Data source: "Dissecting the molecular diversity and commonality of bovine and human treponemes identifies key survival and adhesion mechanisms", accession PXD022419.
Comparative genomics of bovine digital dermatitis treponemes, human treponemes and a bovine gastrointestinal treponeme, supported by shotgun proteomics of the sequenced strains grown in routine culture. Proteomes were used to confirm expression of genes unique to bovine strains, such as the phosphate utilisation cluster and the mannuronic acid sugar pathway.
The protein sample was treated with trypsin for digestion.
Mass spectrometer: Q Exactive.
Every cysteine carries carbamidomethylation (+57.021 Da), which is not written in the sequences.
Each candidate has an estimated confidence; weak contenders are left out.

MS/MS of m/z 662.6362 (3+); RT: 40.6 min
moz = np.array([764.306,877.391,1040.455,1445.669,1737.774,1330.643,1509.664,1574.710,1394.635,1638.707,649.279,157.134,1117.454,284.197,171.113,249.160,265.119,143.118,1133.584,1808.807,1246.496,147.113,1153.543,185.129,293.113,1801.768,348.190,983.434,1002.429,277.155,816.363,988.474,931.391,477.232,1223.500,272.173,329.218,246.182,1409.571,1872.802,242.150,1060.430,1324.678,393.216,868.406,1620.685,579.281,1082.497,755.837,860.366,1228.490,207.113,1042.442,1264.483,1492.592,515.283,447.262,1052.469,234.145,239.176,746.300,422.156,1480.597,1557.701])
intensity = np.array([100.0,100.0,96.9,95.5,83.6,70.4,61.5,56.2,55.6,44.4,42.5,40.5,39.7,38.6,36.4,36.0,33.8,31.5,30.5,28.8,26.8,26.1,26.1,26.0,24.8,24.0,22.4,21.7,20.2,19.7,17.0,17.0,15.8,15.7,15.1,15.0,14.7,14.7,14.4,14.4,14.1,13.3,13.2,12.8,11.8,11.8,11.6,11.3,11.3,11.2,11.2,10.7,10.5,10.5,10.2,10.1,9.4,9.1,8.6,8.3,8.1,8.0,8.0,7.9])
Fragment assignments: 147.113 y1+, 246.182 y2+, 393.216 y3+, 579.281 y5+, 1052.469 y9+, 1394.635 y12+, 1509.664 y13+, 1638.707 y14+, 1801.768 y15+, 1872.802 y16+, 185.129 b2+, 348.190 b3+, 477.232 b4+, 649.279 b6+, 329.218 y3-CH4SO+, 515.283 y5-CH4SO+, 988.474 y9-CH4SO+, 1330.643 y12-CH4SO+, 1445.669 y13-CH4SO+, 1574.710 y14-CH4SO+, 1620.685 y14-H2O+, 1737.774 y15-CH4SO+, 1808.807 y16-CH4SO+, 157.134 a2+
Candidates:
1) LAYEN(deam)GERPFNDADM(ox)VK	high, 95%
Molecular formula: C85H128N22O31S | Calculated mass: 1984.8837 Da | Precursor error: +1.6 ppm | Explained intensity: 46% | Bond coverage: 11 of 16 | Neutral mass: 1984.887 Da